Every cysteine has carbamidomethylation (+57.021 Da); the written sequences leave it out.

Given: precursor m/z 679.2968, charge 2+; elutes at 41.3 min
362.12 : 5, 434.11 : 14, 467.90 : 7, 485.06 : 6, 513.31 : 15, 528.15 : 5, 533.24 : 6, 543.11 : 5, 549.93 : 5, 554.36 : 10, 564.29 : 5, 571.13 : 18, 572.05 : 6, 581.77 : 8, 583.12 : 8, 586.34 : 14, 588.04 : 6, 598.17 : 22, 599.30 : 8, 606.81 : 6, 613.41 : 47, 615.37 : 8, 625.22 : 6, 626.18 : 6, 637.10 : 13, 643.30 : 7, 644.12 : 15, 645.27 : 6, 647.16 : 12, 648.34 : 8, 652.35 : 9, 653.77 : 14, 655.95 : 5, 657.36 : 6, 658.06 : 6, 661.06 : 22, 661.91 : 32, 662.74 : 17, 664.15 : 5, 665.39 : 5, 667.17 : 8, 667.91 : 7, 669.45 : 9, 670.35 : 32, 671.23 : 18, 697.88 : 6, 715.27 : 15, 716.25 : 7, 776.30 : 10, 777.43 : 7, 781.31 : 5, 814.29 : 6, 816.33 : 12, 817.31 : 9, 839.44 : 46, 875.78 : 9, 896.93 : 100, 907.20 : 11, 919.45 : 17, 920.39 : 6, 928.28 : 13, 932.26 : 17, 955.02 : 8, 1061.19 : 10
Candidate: SYAEMENVMQR [very likely]
Modified residues: none | Elemental formula: C55H88N16O20S2 | Intensity explained: 12% | Bonds covered: 5 of 10 | Observed mass: 1356.579 Da | Order not shown by the fragments: S1-Y2, A3-M5, M9-R11
Marked peaks:
- 434.11: y3
- 533.24: y4
- 554.36: y9(2+)
- 647.16: y5
- 670.35: p-H2O(2+)
- 776.30: y6
- 777.43: y6+i
- 907.20: y7 or b8-NH3

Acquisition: Protease for the digest: trypsin. The data were collected using CID fragmentation. Low-resolution MS/MS; allow 0.5 m/z on fragment masses.